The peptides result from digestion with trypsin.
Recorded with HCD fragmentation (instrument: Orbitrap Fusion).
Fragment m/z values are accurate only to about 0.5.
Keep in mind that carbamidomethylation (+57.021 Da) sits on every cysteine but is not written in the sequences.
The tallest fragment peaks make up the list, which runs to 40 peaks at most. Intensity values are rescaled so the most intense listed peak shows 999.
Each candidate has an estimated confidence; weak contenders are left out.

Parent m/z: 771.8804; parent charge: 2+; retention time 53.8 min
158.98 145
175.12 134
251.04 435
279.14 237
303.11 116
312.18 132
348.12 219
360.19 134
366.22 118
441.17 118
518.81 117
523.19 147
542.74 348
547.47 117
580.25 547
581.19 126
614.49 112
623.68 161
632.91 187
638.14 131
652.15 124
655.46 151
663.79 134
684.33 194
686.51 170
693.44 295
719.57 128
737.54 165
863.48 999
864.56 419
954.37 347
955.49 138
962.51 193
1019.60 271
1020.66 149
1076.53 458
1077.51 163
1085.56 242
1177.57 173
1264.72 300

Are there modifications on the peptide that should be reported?
Modifications to report: none.

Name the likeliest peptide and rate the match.
DYSTGGIGLVGYGQR
Confidence: 0.99

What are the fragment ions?
y1 at 175.12, a2 at 251.04, b2 at 279.14, y2 at 303.11, b3-H2O at 348.12, y3 at 360.19, b3 at 366.22, y4 at 523.19, y5 at 580.25, y13 2+ at 632.91, y9 at 962.51, y10 at 1019.60, y10 13C at 1020.66, y11 at 1076.53, y11 13C at 1077.51, y12 at 1177.57, y13 at 1264.72

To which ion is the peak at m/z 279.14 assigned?
m/z 279.14 = b2; the first 2 residues (DY), charge 1+.